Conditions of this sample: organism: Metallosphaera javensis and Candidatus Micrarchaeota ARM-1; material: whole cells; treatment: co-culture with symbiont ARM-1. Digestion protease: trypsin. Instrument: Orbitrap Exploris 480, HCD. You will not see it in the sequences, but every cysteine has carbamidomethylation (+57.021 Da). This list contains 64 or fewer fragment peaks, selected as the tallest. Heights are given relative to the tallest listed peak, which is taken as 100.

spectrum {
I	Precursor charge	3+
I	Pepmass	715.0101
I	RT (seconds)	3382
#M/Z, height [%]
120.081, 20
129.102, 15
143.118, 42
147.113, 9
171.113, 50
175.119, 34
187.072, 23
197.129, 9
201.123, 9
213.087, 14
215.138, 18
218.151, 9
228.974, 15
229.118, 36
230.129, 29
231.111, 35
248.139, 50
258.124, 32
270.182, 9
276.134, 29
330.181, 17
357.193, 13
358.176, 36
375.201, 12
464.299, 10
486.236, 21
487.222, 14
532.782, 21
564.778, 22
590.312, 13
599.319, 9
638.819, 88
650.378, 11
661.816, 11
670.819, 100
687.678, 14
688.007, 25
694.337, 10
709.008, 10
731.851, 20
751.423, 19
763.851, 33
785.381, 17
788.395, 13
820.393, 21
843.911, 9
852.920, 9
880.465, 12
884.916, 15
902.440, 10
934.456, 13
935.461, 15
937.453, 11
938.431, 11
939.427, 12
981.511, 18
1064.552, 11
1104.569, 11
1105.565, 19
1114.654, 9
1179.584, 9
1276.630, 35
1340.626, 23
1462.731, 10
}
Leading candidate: QFVEIGEPDM[Oxidation]TE[Methyl]SWFK[Methyl]R - low
Precursor neutral mass: 2142.008 Da
Marked peaks: 120.081 is immonium F, 143.118 is IG-28 internal, 171.113 is IG internal, 175.119 is y(1), 187.072 is GE internal, 201.123 is VE-28 internal, 213.087 is PD internal, 229.118 is VE internal, 248.139 is a(2), 258.124 is b(2)-18, 276.134 is b(2), 357.193 is b(3)-18, 358.176 is b(3)-17, 375.201 is b(3), 464.299 is y(3), 486.236 is b(4)-18, 487.222 is b(4)-17, 532.782 is y(8)-64^2, 564.778 is y(8)^2, 599.319 is b(5)-18, 638.819 is y(10)-64^2, 650.378 is y(4), 661.816 is y(10)-18^2, 670.819 is y(10)^2, 709.008 is prec-18^3, 731.851 is y(12)-64^2, 763.851 is y(12)^2, 785.381 is b(7)-18, 788.395 is y(13)-64^2, 820.393 is y(13)^2, 852.920 is y(14)-64^2, 880.465 is y(6), 884.916 is y(14)^2, 934.456 is y(15)^2, 981.511 is y(7), 1064.552 is y(8)-64, 1179.584 is y(9)-64, 1276.630 is y(10)-64, 1340.626 is y(10)